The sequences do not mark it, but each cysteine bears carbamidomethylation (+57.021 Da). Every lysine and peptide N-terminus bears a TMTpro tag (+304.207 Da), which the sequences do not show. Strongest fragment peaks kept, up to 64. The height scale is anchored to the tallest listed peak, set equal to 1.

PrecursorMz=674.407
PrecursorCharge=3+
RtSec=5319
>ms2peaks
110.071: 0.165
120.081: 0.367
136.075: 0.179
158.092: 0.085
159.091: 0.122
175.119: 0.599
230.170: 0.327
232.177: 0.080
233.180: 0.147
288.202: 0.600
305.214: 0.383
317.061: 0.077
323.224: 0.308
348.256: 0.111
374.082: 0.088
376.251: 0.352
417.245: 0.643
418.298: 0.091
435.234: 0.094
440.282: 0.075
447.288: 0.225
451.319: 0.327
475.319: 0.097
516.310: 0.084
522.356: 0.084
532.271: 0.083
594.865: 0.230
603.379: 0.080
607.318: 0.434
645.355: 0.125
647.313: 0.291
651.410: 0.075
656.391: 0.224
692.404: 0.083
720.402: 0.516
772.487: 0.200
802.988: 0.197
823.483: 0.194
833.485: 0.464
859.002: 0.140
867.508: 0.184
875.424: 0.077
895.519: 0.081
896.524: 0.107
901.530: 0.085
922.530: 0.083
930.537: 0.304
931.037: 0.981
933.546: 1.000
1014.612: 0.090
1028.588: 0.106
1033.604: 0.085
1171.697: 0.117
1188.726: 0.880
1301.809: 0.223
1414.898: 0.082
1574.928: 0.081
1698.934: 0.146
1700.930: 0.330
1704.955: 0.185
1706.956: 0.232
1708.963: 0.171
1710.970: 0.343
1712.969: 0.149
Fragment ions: -
Best candidate: no reliable match

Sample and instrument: Sample origin: Homo sapiens. Protein cleavage by trypsin. Fragmentation was carried out by HCD, with Orbitrap Exploris 480 as the instrument.